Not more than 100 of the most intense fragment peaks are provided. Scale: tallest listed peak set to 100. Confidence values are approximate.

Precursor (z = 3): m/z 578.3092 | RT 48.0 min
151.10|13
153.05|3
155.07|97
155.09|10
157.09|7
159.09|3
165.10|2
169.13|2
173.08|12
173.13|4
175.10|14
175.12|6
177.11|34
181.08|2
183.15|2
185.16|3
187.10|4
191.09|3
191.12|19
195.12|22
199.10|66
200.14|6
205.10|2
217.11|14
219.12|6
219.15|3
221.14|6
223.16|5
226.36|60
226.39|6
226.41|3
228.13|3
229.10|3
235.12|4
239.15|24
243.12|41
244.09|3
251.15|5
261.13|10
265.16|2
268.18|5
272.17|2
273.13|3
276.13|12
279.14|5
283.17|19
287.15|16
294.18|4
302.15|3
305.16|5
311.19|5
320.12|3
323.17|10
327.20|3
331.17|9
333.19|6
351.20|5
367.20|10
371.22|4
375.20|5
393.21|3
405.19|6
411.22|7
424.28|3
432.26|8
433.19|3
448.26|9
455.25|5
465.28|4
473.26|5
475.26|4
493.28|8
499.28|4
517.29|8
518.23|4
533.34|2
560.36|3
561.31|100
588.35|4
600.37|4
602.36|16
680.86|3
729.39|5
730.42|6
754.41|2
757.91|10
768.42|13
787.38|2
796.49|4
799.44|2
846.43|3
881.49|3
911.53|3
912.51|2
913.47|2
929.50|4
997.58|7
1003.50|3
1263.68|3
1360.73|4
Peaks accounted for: y1 at 175.12 | y3 at 333.19 | y4 at 432.26 | y6 at 602.36 | y7 at 730.42 | y10 at 997.58 | y12 at 1263.68 | y13 at 1360.73 | y13^2+ at 680.86 | y14^2+ at 729.39 | y15^2+ at 757.91 | b2 at 219.12 | b3 at 276.13 | b10 at 1003.50 | a2 at 191.12
Shortlist: {"AFGPPHEGPLQGLVASR": "probable, 90%"}
Bonds covered: 10 of 16; From protein: Pleckstrin homology domain-containing family G member 6 (PLEKHG6, Q3KR16); Location: 3-19; Measured neutral mass: 1731.906 Da

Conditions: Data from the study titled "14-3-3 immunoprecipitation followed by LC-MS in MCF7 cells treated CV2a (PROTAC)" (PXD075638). Taxonomy: Homo sapiens. Pan-14-3-3 antibody immunoprecipitation from 1 mg lysate on protein A/G magnetic beads, on-bead trypsin digestion, C18 desalting; nanoLC C18 50 cm, 68 min gradient, Orbitrap Exploris 480, DDA HCD positive mode. Recorded for this sample: strain: MCF7; material: cells; extract: pan-14-3-3 immunoprecipitation. Proteolysis: trypsin. The peptide ions were fragmented by HCD; the mass spectrometer was Orbitrap Exploris 480.